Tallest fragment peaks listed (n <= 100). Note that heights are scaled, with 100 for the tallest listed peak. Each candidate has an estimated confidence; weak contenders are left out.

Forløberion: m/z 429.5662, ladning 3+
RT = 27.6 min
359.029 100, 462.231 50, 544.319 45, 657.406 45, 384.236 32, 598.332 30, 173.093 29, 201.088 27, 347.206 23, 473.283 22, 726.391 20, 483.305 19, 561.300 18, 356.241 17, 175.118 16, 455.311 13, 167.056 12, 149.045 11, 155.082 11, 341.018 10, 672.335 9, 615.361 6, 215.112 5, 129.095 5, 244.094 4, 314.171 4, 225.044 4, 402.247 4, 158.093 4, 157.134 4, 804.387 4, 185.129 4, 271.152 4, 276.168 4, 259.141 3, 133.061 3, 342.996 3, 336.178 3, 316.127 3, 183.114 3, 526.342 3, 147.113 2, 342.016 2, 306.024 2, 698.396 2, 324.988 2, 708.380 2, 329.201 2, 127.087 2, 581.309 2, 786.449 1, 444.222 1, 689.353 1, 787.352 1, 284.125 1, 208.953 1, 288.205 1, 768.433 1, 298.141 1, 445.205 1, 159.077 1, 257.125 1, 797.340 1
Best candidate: RGGIVDQVDATR
Match confidence: almost certain
Alternative assignments: none in contention
PTMs: none; Elemental formula: C52H91N19O19; Monoisotopic mass: 1285.6739 Da; Precursor mass error: +2.3 ppm; Cleavages seen: 9 of 11; Neutral mass: 1285.677 Da; Residues whose order the peaks leave open: R1-G3
Peaks accounted for: 175.118: y1, 276.168: y2, 347.206: y3, 462.231: y4, 561.300: y5, 689.353: y6, 804.387: y7, 271.152: b3, 384.236: b4, 483.305: b5, 598.332: b6, 726.391: b7, 158.093: y1-NH3, 259.141: y2-NH3, 444.222: y4-H2O, 445.205: y4-NH3, 672.335: y6-NH3, 336.178: y6-H2O²⁺, 787.352: y7-NH3, 581.309: b6-NH3, 708.380: b7-H2O, 356.241: a4, 455.311: a5, 698.396: a7

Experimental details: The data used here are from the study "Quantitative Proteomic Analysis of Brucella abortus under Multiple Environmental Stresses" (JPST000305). Source species: Brucella abortus. Sample details: strain: 104-M; material: cells. Proteolysis: trypsin. Instrument used: Q Exactive.